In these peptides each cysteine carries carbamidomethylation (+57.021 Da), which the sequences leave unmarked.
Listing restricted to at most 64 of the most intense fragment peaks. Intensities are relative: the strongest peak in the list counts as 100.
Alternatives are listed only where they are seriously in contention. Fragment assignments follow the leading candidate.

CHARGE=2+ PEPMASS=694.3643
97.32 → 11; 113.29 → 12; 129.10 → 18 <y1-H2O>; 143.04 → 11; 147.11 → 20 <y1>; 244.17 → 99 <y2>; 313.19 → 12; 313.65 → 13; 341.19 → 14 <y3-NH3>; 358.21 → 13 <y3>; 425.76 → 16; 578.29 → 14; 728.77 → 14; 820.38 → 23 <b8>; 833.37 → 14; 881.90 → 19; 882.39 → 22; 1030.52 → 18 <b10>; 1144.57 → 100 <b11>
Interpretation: RDSSSLSSPLNPK, 90%
Modified residues: none
Cleavages seen: 4 of 12
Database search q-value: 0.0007
From protein: Tyrosine-protein kinase BAZ1B (Baz1b, Q9Z277)
Taxon: Mus musculus
Observed mass: 1386.714 Da

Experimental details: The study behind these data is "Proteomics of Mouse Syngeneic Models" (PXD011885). Species of origin: Mus musculus. Recorded for this sample: strain: EL4; tumor type: T cell lymphoma; extract: membrane-enriched fraction. The protease here was trypsin. Precursors were fragmented using HCD; instrument: Q Exactive.